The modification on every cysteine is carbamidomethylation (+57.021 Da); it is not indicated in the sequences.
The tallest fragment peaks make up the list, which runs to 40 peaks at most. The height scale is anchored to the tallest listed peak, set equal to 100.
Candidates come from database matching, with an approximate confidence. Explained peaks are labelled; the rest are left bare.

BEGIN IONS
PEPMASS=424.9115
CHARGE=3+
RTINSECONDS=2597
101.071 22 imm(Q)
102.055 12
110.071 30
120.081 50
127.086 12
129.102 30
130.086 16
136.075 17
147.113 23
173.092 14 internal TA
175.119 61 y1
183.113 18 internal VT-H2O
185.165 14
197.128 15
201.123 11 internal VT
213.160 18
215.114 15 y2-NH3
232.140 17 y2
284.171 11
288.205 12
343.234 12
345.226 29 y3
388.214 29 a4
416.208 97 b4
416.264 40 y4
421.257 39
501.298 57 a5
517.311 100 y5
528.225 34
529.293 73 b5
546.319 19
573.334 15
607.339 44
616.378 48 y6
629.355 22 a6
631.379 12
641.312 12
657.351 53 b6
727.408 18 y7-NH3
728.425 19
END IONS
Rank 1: RMGAIQVTALGR (0.99)
Chemical formula: C53H97N19O15S; Precursor error: -0.4 ppm; Intensity explained: 61%; Bond coverage: 8 of 11; Species: Toxoplasma gondii; Observed mass: 1271.713 Da

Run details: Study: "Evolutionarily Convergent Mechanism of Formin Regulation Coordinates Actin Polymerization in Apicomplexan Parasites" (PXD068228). Biological source: Toxoplasma gondii ME49. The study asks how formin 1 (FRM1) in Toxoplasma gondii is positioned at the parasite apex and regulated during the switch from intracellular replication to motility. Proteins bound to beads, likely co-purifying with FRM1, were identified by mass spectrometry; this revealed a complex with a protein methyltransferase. Sample details: strain: ME49; extract: in-gel tryptic digest. Proteolytic enzyme: trypsin. Run on Orbitrap Eclipse.